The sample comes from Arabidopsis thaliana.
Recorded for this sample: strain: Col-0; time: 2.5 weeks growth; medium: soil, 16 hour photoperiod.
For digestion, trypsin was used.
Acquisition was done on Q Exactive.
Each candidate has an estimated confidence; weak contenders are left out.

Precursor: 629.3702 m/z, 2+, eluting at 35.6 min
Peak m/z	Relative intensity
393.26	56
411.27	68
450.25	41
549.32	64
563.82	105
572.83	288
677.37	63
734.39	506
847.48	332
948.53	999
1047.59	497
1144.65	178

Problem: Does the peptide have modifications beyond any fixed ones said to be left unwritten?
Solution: Negative.

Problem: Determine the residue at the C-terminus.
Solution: R, that is, arginine.

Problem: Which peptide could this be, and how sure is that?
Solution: IPVTLGQVFQR
How sure: very strong

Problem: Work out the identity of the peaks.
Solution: [(948.53, "y8+"), (734.39, "y6+"), (1047.59, "y9+"), (847.48, "y7+"), (572.83, "y10++"), (1144.65, "y10+"), (563.82, "y10-H2O++"), (411.27, "b4+"), (549.32, "y4+"), (677.37, "y5+"), (393.26, "b4-H2O+"), (450.25, "y3+")]

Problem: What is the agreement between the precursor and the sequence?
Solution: Calc. m/z 629.3693, error +1.4 ppm.

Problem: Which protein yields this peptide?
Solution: Plastid-lipid-associated protein 6, chloroplastic (PAP6, Q9LW57), residues 165 to 175; the same sequence is also encoded elsewhere (other genes: 2).

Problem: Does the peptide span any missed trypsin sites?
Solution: The peptide contains none.